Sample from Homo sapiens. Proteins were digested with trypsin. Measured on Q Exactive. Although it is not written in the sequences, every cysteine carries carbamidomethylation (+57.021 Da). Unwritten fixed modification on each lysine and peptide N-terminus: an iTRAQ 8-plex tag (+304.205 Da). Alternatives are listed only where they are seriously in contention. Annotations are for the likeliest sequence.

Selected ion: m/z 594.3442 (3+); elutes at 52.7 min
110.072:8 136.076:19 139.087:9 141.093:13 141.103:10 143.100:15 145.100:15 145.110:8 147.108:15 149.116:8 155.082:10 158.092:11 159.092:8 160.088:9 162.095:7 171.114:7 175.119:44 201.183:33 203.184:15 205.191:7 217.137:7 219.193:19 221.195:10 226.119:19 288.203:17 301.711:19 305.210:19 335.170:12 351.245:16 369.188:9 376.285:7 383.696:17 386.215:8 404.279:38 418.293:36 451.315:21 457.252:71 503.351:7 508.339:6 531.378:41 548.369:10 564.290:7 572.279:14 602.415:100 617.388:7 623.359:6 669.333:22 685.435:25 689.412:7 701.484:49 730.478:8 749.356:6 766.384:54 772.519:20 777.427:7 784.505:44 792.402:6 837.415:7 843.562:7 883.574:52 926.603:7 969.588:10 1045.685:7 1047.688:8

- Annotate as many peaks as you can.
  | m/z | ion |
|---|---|
| 175.119 | y(1) +R |
| 386.215 | y(3) +PN |
| 457.252 | y(4) +A |
| 572.279 | y(5) +D |
| 669.333 | y(6) +P |
| 335.170 | y(6) 2+ |
| 766.384 | y(7) +P |
| 383.696 | y(7) 2+ |
| 837.415 | y(8) +A |
| 418.293 | b(1) +L |
| 531.378 | b(2) +L |
| 602.415 | b(3) +A |
| 701.484 | b(4) +V |
| 772.519 | b(5) +A |
| 843.562 | b(6) +A |
| 158.092 | y(1)-NH3 |
| 369.188 | y(3)-NH3 |
| 749.356 | y(7)-NH3 |
| 926.603 | b(7)-H2O |
| 171.114 | int AV |

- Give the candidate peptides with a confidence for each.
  {"LLAVAATAPPDAPNR": "99%"}

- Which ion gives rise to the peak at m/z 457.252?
  m/z 457.252 represents y(4), namely the last 4 residues (APNR), charge 1+.

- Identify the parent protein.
  Vinculin (VCL, P18206), residues 608 to 622.

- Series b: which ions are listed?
  b1, b2, b3, b4, b5 and b6.

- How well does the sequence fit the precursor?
  That is an error of -2.4 ppm, since the calculated m/z is 594.3456.